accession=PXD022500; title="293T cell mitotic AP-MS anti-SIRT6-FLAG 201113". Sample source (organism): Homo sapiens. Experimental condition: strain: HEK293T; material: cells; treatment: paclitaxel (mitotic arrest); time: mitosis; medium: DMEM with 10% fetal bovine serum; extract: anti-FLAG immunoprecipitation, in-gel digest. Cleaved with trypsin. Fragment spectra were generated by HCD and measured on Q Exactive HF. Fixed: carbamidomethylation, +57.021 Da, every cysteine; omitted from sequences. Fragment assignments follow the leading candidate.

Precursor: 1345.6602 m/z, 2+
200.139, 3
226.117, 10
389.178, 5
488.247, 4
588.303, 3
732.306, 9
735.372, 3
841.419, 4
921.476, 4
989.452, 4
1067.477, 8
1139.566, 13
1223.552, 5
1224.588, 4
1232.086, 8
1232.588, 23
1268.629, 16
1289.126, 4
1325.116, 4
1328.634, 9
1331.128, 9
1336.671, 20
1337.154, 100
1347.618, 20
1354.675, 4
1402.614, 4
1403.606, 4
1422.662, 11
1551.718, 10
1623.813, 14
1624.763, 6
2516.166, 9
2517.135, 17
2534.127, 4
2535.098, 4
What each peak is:
ion	m/z
y5	588.303
y6 +F	735.372
y8 +SV	921.476
y10 +AF	1139.566
y11 +E	1268.629
y14 +LLE	1623.813
y21++	1232.086
b9	1067.477
b12 +LLE	1422.662
b13 +E	1551.718
b22	2516.166
y21-NH3++	1223.552
a2	200.139
p-H2O++	1336.671
p-NH3++	1337.154
internal PQ	226.117
internal PQY	389.178
internal PQYV	488.247
y21++ isotope	1232.588
Hits:
1) NLPQYVSNELLEEAFSVFGQVER + a sodium ion in place of a proton (+21.982 Da) (site open) (prob. 40%)